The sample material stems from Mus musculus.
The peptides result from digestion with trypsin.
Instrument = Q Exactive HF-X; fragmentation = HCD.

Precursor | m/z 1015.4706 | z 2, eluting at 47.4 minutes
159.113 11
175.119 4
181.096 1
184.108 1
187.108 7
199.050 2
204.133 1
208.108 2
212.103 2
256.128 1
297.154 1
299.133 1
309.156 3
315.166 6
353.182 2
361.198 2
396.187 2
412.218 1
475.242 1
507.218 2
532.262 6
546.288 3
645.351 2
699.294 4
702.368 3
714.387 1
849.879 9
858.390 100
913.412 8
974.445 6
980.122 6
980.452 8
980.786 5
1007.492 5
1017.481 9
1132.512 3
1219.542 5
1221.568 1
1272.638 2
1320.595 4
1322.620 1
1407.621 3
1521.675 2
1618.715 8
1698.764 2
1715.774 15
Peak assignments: 175.12 [y1 +R], 361.20 [y2 +W], 475.24 [y3 +N], 532.26 [y4 +G], 645.35 [y5 +L], 702.37 [y6 +G], 1017.48 [y9 +SNN], 1132.51 [y10 +D], 1219.54 [y11 +S], 1320.60 [y12 +T], 1407.62 [y13 +S], 1521.68 [y14 +N], 1618.72 [y15 +P], 1715.77 [y16 +P], 858.39 [y16(2+)], 187.11 [b2 +SV], 315.17 [b3 +Q], 412.22 [b4 +P], 849.88 [y16-NH3(2+)], 297.15 [b3-H2O], 159.11 [a2], 184.11 [int. PN-CO], 212.10 [int. PN], 299.13 [int. PNS], 309.16 [int. PPN], 396.19 [int. PPNS]
Suggested sequence: SVQPPNSTSDSNNGLGNWR - 99%
Calculated mass: 2028.9249 Da
Error: +0.8 ppm
Bond coverage: 15 of 18
Taxon: Mus musculus
Measured neutral mass: 2028.927 Da
Residues the ladder does not order: S1-V2, S11-N13